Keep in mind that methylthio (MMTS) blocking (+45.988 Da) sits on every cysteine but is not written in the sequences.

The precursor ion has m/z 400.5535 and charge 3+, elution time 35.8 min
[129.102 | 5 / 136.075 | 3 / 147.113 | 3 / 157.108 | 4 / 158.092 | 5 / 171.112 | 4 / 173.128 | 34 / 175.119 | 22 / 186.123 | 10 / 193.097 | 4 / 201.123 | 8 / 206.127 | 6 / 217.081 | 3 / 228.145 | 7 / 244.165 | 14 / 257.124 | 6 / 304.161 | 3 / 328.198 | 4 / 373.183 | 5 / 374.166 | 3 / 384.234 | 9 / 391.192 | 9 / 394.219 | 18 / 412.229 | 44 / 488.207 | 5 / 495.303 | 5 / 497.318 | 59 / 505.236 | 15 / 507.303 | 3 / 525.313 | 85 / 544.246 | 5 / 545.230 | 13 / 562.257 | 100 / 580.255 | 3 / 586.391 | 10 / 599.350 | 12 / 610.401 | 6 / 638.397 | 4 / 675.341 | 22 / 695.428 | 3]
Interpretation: RAPSLLGNSER - 99%
Modified residues: none; Formula: C49H86N18O17; Protein's organism: Marchantia polymorpha; Precursor neutral mass: 1198.639 Da; Residues the ladder does not order: R1-A2, P3-S4
Marked peaks: y1 at 175.119, y2 at 304.161, y3 at 391.192, y4 at 505.236, y5 at 562.257, y6 at 675.341, b2 at 228.145, b4 at 412.229, b5 at 525.313, b6 at 638.397, y1-H2O at 157.108, y1-NH3 at 158.092, y3-H2O at 373.183, y3-NH3 at 374.166, y4-NH3 at 488.207, y5-H2O at 544.246, y5-NH3 at 545.230, b4-H2O at 394.219, b5-H2O at 507.303, a4 at 384.234, a5 at 497.318, a6 at 610.401, internal LG at 171.112, internal SL-CO at 173.128, internal SL at 201.123, internal SE at 217.081

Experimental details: Derived from Marchantia polymorpha. Protein digestion was performed with trypsin. Acquisition: HCD on Orbitrap Exploris 480.